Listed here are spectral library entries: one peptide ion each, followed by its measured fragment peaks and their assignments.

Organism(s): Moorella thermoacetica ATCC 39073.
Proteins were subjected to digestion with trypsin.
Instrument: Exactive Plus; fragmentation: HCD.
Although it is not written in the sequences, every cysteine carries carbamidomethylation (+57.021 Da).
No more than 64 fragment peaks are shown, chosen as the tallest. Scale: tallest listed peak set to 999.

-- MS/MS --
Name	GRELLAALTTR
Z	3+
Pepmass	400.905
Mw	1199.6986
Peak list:
114.091[999]
86.097[674] <Imm-L/I>
175.119[211] <y1>
129.102[140]
84.081[137]
703.349[132]
377.214[120] <y3>
120.081[108]
490.298[90] <y4>
276.166[71] <y2>
561.335[68] <y5>
110.071[67]
143.118[64]
640.376[59] <b6>
147.112[56]
84.045[54] <Imm-E-H2O>
569.339[53] <b5>
456.256[52] <b4>
157.133[47]
384.202[47]
632.370[44] <y6>
711.413[44] <b7>
130.086[43]
102.055[41] <Imm-E>
158.092[39] <y1-NH3>
136.075[37]
533.244[37]
200.139[35]
159.091[35]
646.328[35]
237.134[33]
271.176[33]
541.343[32] <a5>
385.857[30]
115.087[30]
389.249[30]
201.123[29]
418.995[28]
272.170[28]
688.389[28]
306.695[28]
683.415[28] <a7>
364.521[27]
213.631[27]
112.087[26] <Imm-R-NH3>
185.128[26]
199.181[25]
394.854[25]
111.117[25]
516.313[24]
483.270[24]
379.197[23]
612.385[23] <a6>
171.112[22]
185.164[22]
203.102[22]
157.097[21]
130.065[21]
87.056[20]
215.138[20]
676.380[20]
101.071[20]
343.172[20] <b3>
262.148[20]
Assignment confidence: confident, 99%

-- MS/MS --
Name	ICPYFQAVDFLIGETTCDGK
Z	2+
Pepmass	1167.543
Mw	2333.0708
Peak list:
867.349[999] <y8>
1355.612[506] <y12>
980.433[454] <y9>
261.123[428] <int. PY>
274.121[401] <b2>
681.288[379] <y6>
233.128[366] <int. PY-CO>
1525.716[345] <y14>
1454.679[322] <y13>
536.249[304] <int. PYFQ>
607.286[300] <int. PYFQA>
1240.585[294] <y11>
408.190[284] <int. PYF>
1093.516[246] <y10>
580.236[197] <y5>
421.151[196] <int. CPY>
479.190[185] <y4>
204.134[180] <y2>
706.354[179] <int. PYFQAV>
821.382[168]
1800.840[164] <y16>
1636.752[162]
319.160[149] <y3>
2060.970[137] <y18>
1653.779[130] <b14>
810.330[126] <y7>
257.095[115]
568.221[108] <int. CPYF>
425.217[99]
246.126[95] <a2>
1081.534[95]
849.340[90] <y8-H2O>
276.133[88] <int. FQ>
696.278[78]
534.236[76] <b4>
968.448[76]
1030.983[73] <y18++>
347.170[71] <int. FQA>
880.399[66] <b7>
767.314[65]
579.292[59]
380.196[59]
2062.924[58]
1194.615[55]
664.215[55]
809.362[54] <b6>
678.361[51]
506.242[50] <a4>
1337.599[50]
540.227[49]
546.292[49]
979.470[45] <b8>
508.255[45]
866.385[45]
777.301[43]
962.421[43] <y9-H2O>
544.237[42]
792.323[41] <y7-H2O>
376.186[41] <int. DFL>
590.260[39]
1635.783[38] <b14-H2O>
657.322[38]
663.276[38] <y6-H2O>
561.263[37]
Assignment confidence: confident, 99%

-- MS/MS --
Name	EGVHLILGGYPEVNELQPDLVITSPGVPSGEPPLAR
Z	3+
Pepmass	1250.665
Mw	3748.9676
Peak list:
923.488[999] <y9>
1176.630[963] <y12>
1364.709[623] <b13>
553.343[478] <y5>
1848.934[441] <b17>
1477.792[409] <y15>
1039.548[378] <b10>
1263.661[364] <y13>
1902.024[345] <y19>
326.169[313] <int. PEV>
425.236[221] <int. PDLV>
1720.878[164] <b16>
762.444[151] <b7>
649.362[145] <b6>
1265.651[133] <b12>
1576.864[111] <y16>
536.272[108] <b5>
397.242[103]
925.474[101]
1021.536[100] <b10-H2O>
804.406[99] <b15++>
1830.906[92] <b17-H2O>
810.390[92]
1011.558[89] <a10>
569.250[88] <int. PEVNE>
538.322[87] <int. PDLVI>
1079.583[85] <y11>
1022.552[84] <y10>
1479.763[83]
876.488[78] <b9>
804.898[68]
1607.770[67]
357.174[62] <int. NEL>
621.360[60]
508.279[58]
588.817[58] <y12++>
682.340[51] <int. PEVNEL>
1087.522[48]
440.211[46] <int. PEVN>
462.246[45] <y9++>
861.442[45]
1703.846[45] <b16-NH3>
1137.586[44]
1346.693[44] <b13-H2O>
819.461[42] <b8>
739.402[42] <y7>
298.173[41]
1689.942[39] <y17>
826.438[38] <y8>
1233.493[37]
924.975[36] <b17++>
624.292[36]
1237.498[36]
1221.238[35]
708.390[34]
1242.007[32]
1225.229[29]
1246.732[28]
1229.470[26]
510.326[22]
639.368[22] <int. PDLVIT>
795.395[22] <b15-H2O++>
793.368[21]
1246.986[21]
Assignment confidence: confident, 98%

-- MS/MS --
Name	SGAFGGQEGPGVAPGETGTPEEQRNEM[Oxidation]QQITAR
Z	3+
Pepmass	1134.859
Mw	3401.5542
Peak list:
1144.530[999] <y20++>
1180.049[677] <y21++>
1112.530[491] <y20-CH4SO++>
1335.128[465] <y25++>
1306.626[368] <y24++>
1148.049[351] <y21-CH4SO++>
1303.138[282] <y25-CH4SO++>
1274.630[224]
1399.647[190] <y26++>
873.413[179] <y14++>
1002.972[133] <y17++>
1044.470[129] <b12>
734.309[124] <b8>
1115.509[123] <b13>
1367.656[122] <y26-CH4SO++>
1520.702[87] <y29++>
1097.497[82] <b13-H2O>
1026.463[81] <b12-H2O>
605.265[78] <b7>
1171.543[77] <y21-NH3++>
791.330[75] <b9>
773.320[74] <b9-H2O>
716.296[73] <b8-H2O>
587.254[73] <b7-H2O>
1390.657[68] <y26-H2O++>
952.447[67] <y16++>
1326.626[65] <y25-NH3++>
1181.534[63]
390.176[63] <int. FGGQ>
841.415[61] <y14-CH4SO++>
1096.006[60] <y19++>
1229.588[59] <y22++>
459.198[59] <b6-H2O>
1258.101[59] <y23++>
494.236[58]
970.968[51] <y17-CH4SO++>
588.244[51] <b7-NH3>
1488.709[45] <y29-CH4SO++>
1358.647[45]
1492.182[44] <y28++>
1139.538[44]
1171.044[44] <y21-H2O++>
1304.604[43]
335.171[42] <a4>
774.314[42]
1298.117[40] <y24-NH3++>
1104.022[40]
1016.470[39] <a12>
1197.584[39] <y22-CH4SO++>
927.394[38] <b11-H2O>
420.186[38] <b5>
1327.111[38]
363.165[37] <b4>
1326.132[36] <y25-H2O++>
570.224[36]
1276.094[34]
1230.564[34]
372.150[34] <int. GGQE>
695.843[33] <y11++>
945.408[32] <b11>
1460.190[32] <y28-CH4SO++>
402.176[32] <b5-H2O>
1463.677[31] <y27++>
760.363[31] <y12++>
Assignment confidence: confident, 99%

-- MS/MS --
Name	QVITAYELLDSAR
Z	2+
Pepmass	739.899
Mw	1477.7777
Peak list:
200.139[999] <a2>
1138.572[933] <y10>
1251.656[880] <y11>
966.487[812] <y8>
228.134[679] <b2>
1037.524[580] <y9>
333.187[503] <y3>
210.123[485] <b2-H2O>
182.128[445]
183.113[440]
803.425[395] <y7>
407.228[388]
674.382[387] <y6>
129.102[365]
136.076[364] <Imm-Y>
175.119[309] <y1>
730.889[298] <parent-H2O++>
120.081[265]
561.298[234] <y5>
478.266[220]
323.207[193] <b3-H2O>
448.214[184] <y4>
425.237[174] <b4-NH3>
341.218[171] <b3>
197.128[169] <int. IT-H2O>
215.139[139] <int. IT>
110.071[114]
324.189[111] <b3-NH3>
211.107[107] <b2-NH3>
147.113[95]
183.148[95]
143.118[91]
186.123[84]
406.244[82]
296.196[79]
155.081[76] <int. TA-H2O>
495.294[75] <b5-H2O>
496.277[75] <b5-NH3>
201.123[74]
155.117[72]
185.165[70]
382.208[70]
424.256[70] <b4-H2O>
159.091[68]
246.156[64] <y2>
187.144[63] <int. IT-CO>
171.113[62]
173.128[62]
130.086[60]
268.165[57]
158.092[56] <y1-NH3>
129.066[56]
169.133[54]
722.378[53]
293.112[52] <int. YE>
785.412[52] <y7-H2O>
383.190[51]
102.055[50] <Imm-E>
173.092[48] <int. TA>
199.180[48]
242.150[46]
185.128[46]
157.133[44]
145.097[44] <int. TA-CO>
Assignment confidence: confident, 99%